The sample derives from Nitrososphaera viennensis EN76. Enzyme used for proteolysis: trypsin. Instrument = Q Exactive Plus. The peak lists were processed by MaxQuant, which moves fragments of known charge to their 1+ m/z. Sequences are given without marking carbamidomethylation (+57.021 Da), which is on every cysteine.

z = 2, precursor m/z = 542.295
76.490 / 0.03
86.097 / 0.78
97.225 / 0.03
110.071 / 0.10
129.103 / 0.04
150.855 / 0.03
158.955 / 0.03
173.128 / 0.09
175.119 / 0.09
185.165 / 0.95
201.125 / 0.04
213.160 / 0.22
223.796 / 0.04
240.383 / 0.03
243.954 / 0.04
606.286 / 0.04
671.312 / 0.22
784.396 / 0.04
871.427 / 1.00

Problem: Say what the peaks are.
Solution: 86.097 (immonium L/I) | 173.128 (int. SL-CO) | 175.119 (y1) | 185.165 (a2) | 201.125 (int. SL) | 213.160 (b2) | 671.312 (y5) | 784.396 (y6) | 871.427 (y7)

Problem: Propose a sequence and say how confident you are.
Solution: LVSLEGFYR, 0.99

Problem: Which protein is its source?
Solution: Putative phosphomethylpyrimidine kinase (thiD, A0A060HDX8), residues 312 to 320.

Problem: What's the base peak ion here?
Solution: Identity of m/z 871.427: y7 - the last 7 residues (SLEGFYR), charge 1+.

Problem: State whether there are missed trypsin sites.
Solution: Zero missed sites.